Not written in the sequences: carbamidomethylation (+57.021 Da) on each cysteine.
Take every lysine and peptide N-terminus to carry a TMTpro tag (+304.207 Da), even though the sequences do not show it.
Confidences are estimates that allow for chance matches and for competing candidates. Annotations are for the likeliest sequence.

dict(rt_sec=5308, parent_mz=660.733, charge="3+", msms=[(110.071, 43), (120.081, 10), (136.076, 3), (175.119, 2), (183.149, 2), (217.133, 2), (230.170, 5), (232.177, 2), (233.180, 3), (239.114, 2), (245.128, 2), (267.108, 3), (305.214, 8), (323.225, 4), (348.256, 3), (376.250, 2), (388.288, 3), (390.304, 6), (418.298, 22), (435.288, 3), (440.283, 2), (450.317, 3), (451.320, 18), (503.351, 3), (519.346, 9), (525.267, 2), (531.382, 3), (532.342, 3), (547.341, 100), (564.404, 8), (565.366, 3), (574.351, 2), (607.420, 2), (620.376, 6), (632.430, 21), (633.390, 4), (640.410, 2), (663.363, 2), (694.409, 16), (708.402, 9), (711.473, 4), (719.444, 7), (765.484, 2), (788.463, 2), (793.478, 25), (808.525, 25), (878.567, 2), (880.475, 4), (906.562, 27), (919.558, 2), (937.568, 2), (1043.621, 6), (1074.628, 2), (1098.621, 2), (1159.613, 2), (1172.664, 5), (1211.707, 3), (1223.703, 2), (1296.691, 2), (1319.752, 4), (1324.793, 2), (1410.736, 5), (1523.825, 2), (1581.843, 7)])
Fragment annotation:
- 451.320: y1 +K
- 564.404: y2 +L
- 711.473: y3 +F
- 808.525: y4 +P
- 937.568: y5 +E
- 1074.628: y6 +H
- 418.298: b1 +L
- 565.366: b2 +F
- 694.409: b3 +E
- 793.478: b4 +V
- 906.562: b5 +L
- 1043.621: b6 +H
- 1172.664: b7 +E
- 919.558: y5-H2O
- 390.304: a1
- 765.484: a4
- 878.567: a5
- 217.133: PF-CO internal
- 239.114: HE-CO internal
- 245.128: PF internal
- 267.108: HE internal
- 110.071: imm. H
- 120.081: imm. F
- 305.214: cleaved tag
Best candidate: LFEVLHEPFLK
Assignment confidence: 0.99
Also possible: n/a
Mods: only the fixed ones
Share of listed intensity explained: 50%
Protein match: ERCC excision repair 1, endonuclease non-catalytic subunit (Ercc1, D3ZAQ9)
Residues: 288-298
Organism: Rattus norvegicus
Observed mass: 1979.177 Da
Residues whose order the peaks leave open: none

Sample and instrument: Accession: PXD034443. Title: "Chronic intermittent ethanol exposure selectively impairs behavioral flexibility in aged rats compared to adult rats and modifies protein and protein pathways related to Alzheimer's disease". Sample: Rattus norvegicus. Protein digestion was performed with trypsin. Mass spectrometer used: Q Exactive HF.